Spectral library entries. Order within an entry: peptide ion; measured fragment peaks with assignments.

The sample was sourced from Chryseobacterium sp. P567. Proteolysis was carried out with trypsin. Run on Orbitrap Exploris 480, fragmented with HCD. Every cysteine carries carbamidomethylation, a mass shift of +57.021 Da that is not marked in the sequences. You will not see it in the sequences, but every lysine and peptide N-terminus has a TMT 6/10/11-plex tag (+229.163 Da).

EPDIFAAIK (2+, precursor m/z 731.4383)
120.081  2519 [immonium F]
133.043  946
136.076  933
173.149  1040
202.078  2730
213.087  1300 [internal PD]
230.170  9234 [cleaved tag]
243.168  1198
257.165  900
326.171  911 [internal PDI]
331.219  4840 [a1]
359.213  9999 [b1]
376.276  6530 [y1]
407.230  1003
416.270  1326
489.359  2455 [y2]
560.397  3138 [y3]
571.292  6371 [b3]
600.354  856
615.313  1007 [internal PDIFAA]
618.367  1375
631.434  2758 [y4]
660.392  2308
684.376  2200 [b4]
778.501  2790 [y5]
820.419  881
821.423  890
831.444  1652 [b5]
891.585  3037 [y6]
902.481  1866 [b6]
904.466  914
973.518  2572 [b7]
1050.510  1391
1051.516  3035
1086.603  1265 [b8]
1103.666  7377 [y8]
1304.758  1827
1305.749  2129
1306.755  2383
1307.754  3136
Conf.: 99%

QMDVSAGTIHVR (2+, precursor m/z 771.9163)
110.071  7128 [immonium H]
175.119  6527 [y1]
202.078  1926
230.170  6454 [cleaved tag]
237.134  1295 [internal HV]
274.187  1192 [y2]
330.234  3190 [a1]
358.229  6699 [b1]
394.219  2649 [y3-17]
411.246  1231 [y3]
489.269  1782 [b2]
604.295  9999 [b3]
635.326  2888 [b10(2+)]
682.400  1053 [y6]
684.860  934 [b11(2+)]
703.364  2025 [b4]
741.899  857
749.903  1592
753.436  1257 [y7]
762.911  2336 [parent-18(2+)]
763.403  6523 [parent-17(2+)]
790.395  1903 [b5]
840.467  3415 [y8]
861.432  1214 [b6]
918.453  1380 [b7]
939.535  9370 [y9]
1001.489  1904 [b8-18]
1019.502  4419 [b8]
1054.562  3308 [y10]
1114.575  2072 [b9-18]
1132.586  4115 [b9]
1185.603  5878 [y11]
1269.645  1823 [b10]
1313.661  2441
1367.680  985
1368.688  1720
1370.682  1237
1384.698  2837
1385.700  8083
1387.708  5776
Conf.: 99%

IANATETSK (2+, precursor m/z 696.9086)
173.149  472
175.156  457
188.160  369
202.078  1019
230.170  9999 [cleaved tag]
315.259  3556 [a1]
343.254  5058 [b1]
376.276  1660 [y1]
386.296  448 [a2]
414.291  3055 [b2]
463.308  1871 [y2]
500.339  424 [a3]
528.334  2568 [b3]
564.355  2828 [y3]
571.376  782 [a4]
599.372  1893 [b4]
674.895  1428
687.904  1920 [parent-18(2+)]
688.396  3714 [parent-17(2+)]
693.398  1703 [y4]
700.419  1403 [b5]
794.444  2774 [y5]
801.468  409 [a6]
829.459  1986 [b6]
865.482  2079 [y6]
930.506  1035 [b7]
962.498  324 [y7-17]
979.524  2821 [y7]
1017.538  672 [b8]
1032.552  305 [y8-18]
1035.550  1051
1050.561  6126 [y8]
1061.533  402
1163.645  1933
1164.663  430
1217.669  687
1220.671  598
1234.681  2688
1235.682  6001
1238.691  4381
Conf.: 99%

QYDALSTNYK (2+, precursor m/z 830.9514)
110.071  517
136.075  851 [immonium Y]
175.119  635
202.078  9999
225.165  365
230.170  6064 [cleaved tag]
248.180  484
330.233  513 [a1]
358.229  997 [b1]
376.276  3042 [y1]
447.312  727
489.359  818
521.292  462 [b2]
539.298  438
539.343  381 [y2]
562.339  686
636.319  3186 [b3]
653.380  397 [y3]
661.407  391
700.454  551
707.360  490 [b4]
732.445  1127
754.427  388 [y4]
757.472  788
808.928  380
822.438  560 [parent-17(2+)]
845.527  951
914.442  377
954.545  500 [y6]
958.468  510
958.611  562
1004.515  521
1025.581  2324 [y7]
1140.607  595 [y8]
1303.663  607 [y9]
1431.714  826
1488.739  507
1504.775  1143
1505.772  1401
1507.763  514
Conf.: 99%